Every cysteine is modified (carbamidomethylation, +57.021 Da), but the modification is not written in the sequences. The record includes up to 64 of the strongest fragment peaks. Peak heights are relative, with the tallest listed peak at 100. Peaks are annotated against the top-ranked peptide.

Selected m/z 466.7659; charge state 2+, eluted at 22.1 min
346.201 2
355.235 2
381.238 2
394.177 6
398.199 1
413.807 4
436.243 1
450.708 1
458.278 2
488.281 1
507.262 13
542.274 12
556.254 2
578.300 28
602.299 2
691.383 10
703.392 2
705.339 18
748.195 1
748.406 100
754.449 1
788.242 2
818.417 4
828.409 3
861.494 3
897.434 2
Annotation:
  394.177 y3
  507.262 y4
  578.300 y5
  691.383 y6
  748.406 y7
  861.494 y8
  355.235 b4
What it could be:
- ALGLALCSK 0.99
Modified residues: only the fixed ones | Monoisotopic mass: 931.5161 Da | Share of listed intensity explained: 72% | Cleavages seen: 6 of 8 | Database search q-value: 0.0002 | Order not fixed by the main ion series: C7-K9

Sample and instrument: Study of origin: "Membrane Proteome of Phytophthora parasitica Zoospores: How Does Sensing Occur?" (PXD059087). Sample from Phytophthora nicotianae. The sample: material: zoospore flagella membrane fraction; time: zoospore stage; medium: V8 liquid medium, then 2% water agar for 7 days, zoospores released in water; extract: membrane-enriched (Mem-PER), SDS-PAGE gel band in-gel tryptic digest. The protease used was trypsin. These spectra were measured on timsTOF Pro.